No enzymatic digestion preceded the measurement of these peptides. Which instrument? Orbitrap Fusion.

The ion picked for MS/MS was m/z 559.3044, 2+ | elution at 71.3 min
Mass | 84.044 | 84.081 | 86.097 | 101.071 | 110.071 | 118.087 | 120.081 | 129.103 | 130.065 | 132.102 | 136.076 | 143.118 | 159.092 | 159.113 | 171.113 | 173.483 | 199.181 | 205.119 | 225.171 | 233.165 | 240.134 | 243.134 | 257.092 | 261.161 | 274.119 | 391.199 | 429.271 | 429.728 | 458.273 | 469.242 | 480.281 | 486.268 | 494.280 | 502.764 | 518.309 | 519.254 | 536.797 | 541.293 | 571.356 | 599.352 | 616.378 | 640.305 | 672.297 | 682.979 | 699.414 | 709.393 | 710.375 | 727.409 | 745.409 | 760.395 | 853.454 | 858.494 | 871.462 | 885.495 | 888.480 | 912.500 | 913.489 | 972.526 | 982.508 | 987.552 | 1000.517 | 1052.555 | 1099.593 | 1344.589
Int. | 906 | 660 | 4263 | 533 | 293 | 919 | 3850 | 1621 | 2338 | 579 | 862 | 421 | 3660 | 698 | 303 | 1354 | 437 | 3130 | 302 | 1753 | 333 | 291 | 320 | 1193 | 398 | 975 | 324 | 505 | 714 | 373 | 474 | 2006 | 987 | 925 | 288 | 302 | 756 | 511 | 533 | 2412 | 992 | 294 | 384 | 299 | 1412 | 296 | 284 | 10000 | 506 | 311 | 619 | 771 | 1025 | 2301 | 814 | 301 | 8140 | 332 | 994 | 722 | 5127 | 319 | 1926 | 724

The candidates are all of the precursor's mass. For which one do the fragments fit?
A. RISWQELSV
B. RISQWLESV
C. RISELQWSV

Option C. Matches (b and y ions) = 4 for A, 4 for B and 9 for C.

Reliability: 99%
Marked peaks: 84.044 = Imm-E-H2O, 86.097 = Imm-L/I, 101.071 = Imm-Q, 118.087 = y1+, 159.092 = Imm-W, 205.119 = y2+, 243.134 = internal-EL, 274.119 = internal-WS, 391.199 = y3+, 458.273 = a4+, 469.242 = b4-NH3+, 486.268 = b4+, 519.254 = y4+, 571.356 = a5+, 599.352 = b5+, 699.414 = a6+, 727.409 = b6+, 885.495 = a7+, 913.489 = b7+, 972.526 = a8+, 982.508 = b8-H2O+, 1000.517 = b8+